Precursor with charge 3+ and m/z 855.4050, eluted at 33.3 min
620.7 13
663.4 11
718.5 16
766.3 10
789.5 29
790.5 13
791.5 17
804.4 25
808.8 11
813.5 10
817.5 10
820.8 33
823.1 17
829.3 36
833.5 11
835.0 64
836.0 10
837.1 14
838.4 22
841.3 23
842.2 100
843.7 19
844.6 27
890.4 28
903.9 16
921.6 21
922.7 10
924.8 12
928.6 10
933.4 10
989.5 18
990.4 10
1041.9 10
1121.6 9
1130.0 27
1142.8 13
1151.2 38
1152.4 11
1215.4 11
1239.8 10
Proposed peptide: [+57.0215]-HQGVMVGMGQKDSYVGDEAQSKR - 20% or H[+57.0215]QGVMVGMGQKDSYVGDEAQSKR - 10% or HQGVM[+57.0215]VGMGQKDSYVGDEAQSKR - 5%
The fragments leave the site open.
Peak assignments, assuming the first: [(829.3, "b15-H2O^2 or b15-NH3^2"), (890.4, "y8"), (838.4, "b15^2"), (989.5, "y9"), (718.5, "y6"), (620.7, "y11^2"), (1152.4, "y10"), (833.5, "y7"), (663.4, "b12^2"), (990.4, "y9+i"), (928.6, "y17^2"), (766.3, "b7"), (1121.6, "y21^2")]

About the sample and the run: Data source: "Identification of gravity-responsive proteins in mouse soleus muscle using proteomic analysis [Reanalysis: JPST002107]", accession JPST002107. Sample origin: Mus musculus. Proteins were subjected to digestion with trypsin. Instrument | LTQ Orbitrap Elite. Fragment tolerance: 0.5 m/z.